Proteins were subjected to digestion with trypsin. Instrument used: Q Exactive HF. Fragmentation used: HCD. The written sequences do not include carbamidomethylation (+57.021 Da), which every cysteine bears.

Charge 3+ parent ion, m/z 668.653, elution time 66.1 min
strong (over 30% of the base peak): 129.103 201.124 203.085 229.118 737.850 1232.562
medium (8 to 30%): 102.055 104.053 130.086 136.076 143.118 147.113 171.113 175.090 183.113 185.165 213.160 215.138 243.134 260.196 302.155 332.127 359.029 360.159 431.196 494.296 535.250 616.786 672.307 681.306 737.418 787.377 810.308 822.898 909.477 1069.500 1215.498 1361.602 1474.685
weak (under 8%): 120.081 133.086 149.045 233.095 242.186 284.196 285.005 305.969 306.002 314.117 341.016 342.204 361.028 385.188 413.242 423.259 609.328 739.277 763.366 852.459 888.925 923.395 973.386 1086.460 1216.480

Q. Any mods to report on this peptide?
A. No, nothing to report.

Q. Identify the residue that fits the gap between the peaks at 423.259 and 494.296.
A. Between the peaks lies a gap of 71.037, matching alanine (A), for which the residue mass is 71.037.

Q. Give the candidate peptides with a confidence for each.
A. VEMAVLEYCGDKDAYLK
Probability: 0.99

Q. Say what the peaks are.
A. 102.055 is E immonium, 104.053 is M immonium, 129.103 is y1-H2O+, 130.086 is y1-NH3+, 136.076 is Y immonium, 143.118 is AV-CO internal, 147.113 is y1+, 171.113 is AV internal, 175.090 is MA-CO internal, 185.165 is VL-CO internal, 201.124 is a2+, 203.085 is MA internal, 213.160 is VL internal, 215.138 is LE-CO internal, 229.118 is b2+, 242.186 is y2-H2O+, 243.134 is LE internal, 260.196 is y2+, 284.196 is AVL internal, 302.155 is MAV internal, 314.117 is EMA-H2O internal, 332.127 is EMA internal, 342.204 is VLE internal, 360.159 is b3+, 413.242 is AVLE internal, 423.259 is y3+, 431.196 is b4+, 494.296 is y4+, 535.250 is y9++, 609.328 is y5+, 616.786 is y10++, 672.307 is y11-H2O++, 681.306 is y11++, 737.418 is y6+, 737.850 is y12++, 787.377 is y13++, 822.898 is y14++, 852.459 is y7+, 909.477 is y8+, 1069.500 is y9+, 1232.562 is y10+, 1361.602 is y11+, 1474.685 is y12+

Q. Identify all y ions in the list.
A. y1, y2, y3, y4, y5, y6, y7, y8, y9, y10, y11, y12, y13 and y14.

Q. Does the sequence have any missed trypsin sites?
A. 1, located after K12.

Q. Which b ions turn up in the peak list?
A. b2, b3 and b4.